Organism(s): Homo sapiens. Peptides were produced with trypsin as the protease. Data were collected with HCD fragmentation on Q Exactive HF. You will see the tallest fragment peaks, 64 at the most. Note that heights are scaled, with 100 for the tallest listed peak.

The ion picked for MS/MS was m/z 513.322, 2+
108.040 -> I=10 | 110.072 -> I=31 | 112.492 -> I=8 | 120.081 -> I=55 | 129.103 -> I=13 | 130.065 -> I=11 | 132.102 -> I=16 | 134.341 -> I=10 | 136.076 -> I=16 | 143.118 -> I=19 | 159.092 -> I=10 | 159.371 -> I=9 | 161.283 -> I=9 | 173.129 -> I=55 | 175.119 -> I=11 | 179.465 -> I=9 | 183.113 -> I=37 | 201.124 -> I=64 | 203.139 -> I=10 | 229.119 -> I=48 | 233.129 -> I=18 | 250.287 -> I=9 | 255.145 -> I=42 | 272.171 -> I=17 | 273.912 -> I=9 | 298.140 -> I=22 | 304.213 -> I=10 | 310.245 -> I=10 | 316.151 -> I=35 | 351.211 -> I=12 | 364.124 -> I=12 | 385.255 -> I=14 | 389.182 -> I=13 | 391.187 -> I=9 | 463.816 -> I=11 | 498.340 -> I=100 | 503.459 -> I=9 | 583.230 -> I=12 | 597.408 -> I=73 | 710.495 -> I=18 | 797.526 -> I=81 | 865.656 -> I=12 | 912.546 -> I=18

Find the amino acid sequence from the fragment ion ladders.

The precursor ion at m/z 513.322 carries charge 2+, so its neutral mass is 1024.629 Da.

y series, read from the C-terminus, beginning at water plus a proton (19.018):
y1 175.119: +156.101 = R
y2 272.171: +97.052 = P
y3 385.255: +113.084 = L/I
y4 498.340: +113.085 = L/I
y5 597.408: +99.068 = V
y6 710.495: +113.087 = L/I
y7 797.526: +87.031 = S
y8 912.546: +115.020 = D
MH+ exceeds the last y ion by 113.09, corresponding to L/I

b series (read from the N-terminus; start 1.007, a proton):
b2 229.119: +228.112 = a gap consistent with D + L/I, or E + V, or M + P
b3 316.151: +87.032 = S

Calculated mass 1024.628 Da; matched peptide IDSLVLLPR. Caveat: nothing in these steps tells L from I.

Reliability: 0.99
Peaks accounted for:
- 498.340: y4
- 797.526: y7
- 597.408: y5
- 201.124: a2
- 229.119: b2
- 255.145: y2-NH3
- 316.151: b3
- 298.140: b3-H2O
- 912.546: y8
- 710.495: y6
- 272.171: y2
- 385.255: y3
- 175.119: y1